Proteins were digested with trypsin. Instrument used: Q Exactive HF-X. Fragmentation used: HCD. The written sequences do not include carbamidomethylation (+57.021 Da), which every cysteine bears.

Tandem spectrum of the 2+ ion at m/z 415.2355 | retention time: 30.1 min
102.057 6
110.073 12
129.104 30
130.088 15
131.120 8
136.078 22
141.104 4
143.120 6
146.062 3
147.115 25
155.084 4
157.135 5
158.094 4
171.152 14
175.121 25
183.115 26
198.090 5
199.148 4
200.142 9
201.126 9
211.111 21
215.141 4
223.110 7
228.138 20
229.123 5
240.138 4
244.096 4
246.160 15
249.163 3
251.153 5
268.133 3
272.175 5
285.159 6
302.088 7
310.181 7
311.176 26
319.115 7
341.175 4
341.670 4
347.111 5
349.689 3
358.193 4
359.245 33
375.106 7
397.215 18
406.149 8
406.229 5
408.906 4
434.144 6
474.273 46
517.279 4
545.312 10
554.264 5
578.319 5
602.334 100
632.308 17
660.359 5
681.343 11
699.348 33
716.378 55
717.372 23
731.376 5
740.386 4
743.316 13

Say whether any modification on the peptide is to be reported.
The answer is no.

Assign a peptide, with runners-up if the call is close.
LNGADIAR, 99%

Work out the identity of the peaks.
602.334 y6, 716.378 y7, 474.273 y4, 359.245 y3, 699.348 y7-NH3, 175.121 y1, 211.111 b2-NH3, 228.138 b2, 246.160 y2, 545.312 y5, 201.126 int DI-CO, 200.142 a2, 285.159 b3, 406.229 precursor-H2O²⁺, 229.123 int DI, 158.094 y1-NH3, 244.096 int GAD, 349.689 y7-H2O²⁺, 268.133 b3-NH3

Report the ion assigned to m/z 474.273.
At m/z 474.273: y4, corresponding to the last 4 residues (DIAR), charge 1+.

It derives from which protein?
Small ribosomal subunit protein uS3 (rpsC, A0AB35G0I9, Leuconostoc gelidum), residues 165 to 172; number of other genes with the same peptide: 2.

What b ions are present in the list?
b2 and b3.